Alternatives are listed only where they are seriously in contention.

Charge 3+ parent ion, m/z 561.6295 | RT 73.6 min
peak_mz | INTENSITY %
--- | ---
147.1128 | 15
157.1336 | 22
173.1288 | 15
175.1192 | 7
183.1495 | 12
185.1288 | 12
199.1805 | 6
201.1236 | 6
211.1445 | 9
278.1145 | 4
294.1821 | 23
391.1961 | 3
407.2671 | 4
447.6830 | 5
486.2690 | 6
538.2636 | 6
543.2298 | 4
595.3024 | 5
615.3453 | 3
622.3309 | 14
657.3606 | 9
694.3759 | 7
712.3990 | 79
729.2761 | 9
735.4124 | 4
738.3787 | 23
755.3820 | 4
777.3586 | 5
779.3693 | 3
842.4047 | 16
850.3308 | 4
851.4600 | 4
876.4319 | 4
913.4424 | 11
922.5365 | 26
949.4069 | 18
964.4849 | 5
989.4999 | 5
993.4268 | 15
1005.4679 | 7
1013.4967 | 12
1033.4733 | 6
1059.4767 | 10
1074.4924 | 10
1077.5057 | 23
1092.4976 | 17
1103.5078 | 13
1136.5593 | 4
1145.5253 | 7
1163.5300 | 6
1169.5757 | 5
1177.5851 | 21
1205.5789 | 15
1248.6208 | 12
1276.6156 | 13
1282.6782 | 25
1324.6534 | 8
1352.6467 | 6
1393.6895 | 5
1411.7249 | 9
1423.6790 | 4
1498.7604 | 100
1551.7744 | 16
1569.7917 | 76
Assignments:
147.1128  y1
294.1821  y2
407.2671  y3
657.3606  y5
1013.4967  y9
1282.6782  y11
1411.7249  y12
1498.7604  y13
1569.7917  y14
185.1288  b2
595.3024  b11 2+
1276.6156  b12
1551.7744  y14-H2O
157.1336  a2
1248.6208  a12
173.1288  int. SL-CO
201.1236  int. SL
486.2690  int. SELR
Proposed peptides:
#1 LASELRPGSDYSLFK: 0.99
PTMs: none
Chemical formula: C76H119N19O24
Monoisotopic mass: 1681.8675 Da
Backbone bonds with an ion: 10 of 14
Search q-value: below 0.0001
Protein: eIF-4F 25 kDa subunit (g.15244, A0A1B6ERR2)
Precursor neutral mass: 1681.867 Da
Order taken from the database: L5-R6, P7-D10
Likely interfering peptide: LISM(ox)QMGGDLGQVYR (3+), giving y1 175.1192, y5 622.3309, y6 735.4124, b9 949.4069, y9 964.4849

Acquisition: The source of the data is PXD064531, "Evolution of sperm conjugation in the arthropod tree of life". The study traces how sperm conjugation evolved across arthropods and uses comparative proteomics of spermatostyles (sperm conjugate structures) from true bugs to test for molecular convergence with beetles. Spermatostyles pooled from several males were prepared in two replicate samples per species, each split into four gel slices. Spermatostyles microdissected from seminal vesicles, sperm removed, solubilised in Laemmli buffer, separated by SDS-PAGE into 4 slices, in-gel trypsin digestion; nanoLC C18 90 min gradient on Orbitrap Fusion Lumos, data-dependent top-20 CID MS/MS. enzyme=trypsin. Instrument: Orbitrap Fusion Lumos.